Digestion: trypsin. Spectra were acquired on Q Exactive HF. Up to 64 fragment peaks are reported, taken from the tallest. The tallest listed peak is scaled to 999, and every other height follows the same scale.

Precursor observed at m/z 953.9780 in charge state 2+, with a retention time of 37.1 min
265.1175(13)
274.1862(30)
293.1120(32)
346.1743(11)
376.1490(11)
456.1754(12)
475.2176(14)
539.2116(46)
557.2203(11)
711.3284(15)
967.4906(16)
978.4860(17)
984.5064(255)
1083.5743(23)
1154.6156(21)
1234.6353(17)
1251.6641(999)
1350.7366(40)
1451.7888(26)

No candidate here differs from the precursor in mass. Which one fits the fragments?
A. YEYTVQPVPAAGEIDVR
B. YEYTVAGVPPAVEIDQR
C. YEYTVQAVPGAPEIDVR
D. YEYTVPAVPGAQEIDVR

D, that is, YEYTVPAVPGAQEIDVR. b and y ion matches: 7 for A, 6 for B, 7 for C and 10 for D.

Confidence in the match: very high, 99%
Fragment matches: 1251.6641: y12; 984.5064: y9; 539.2116: b4-H2O; 1350.7366: y13; 293.1120: b2; 274.1862: y2; 1451.7888: y14; 1083.5743: y10; 1154.6156: y11; 1234.6353: y12-NH3; 265.1175: a2; 456.1754: b3; 557.2203: b4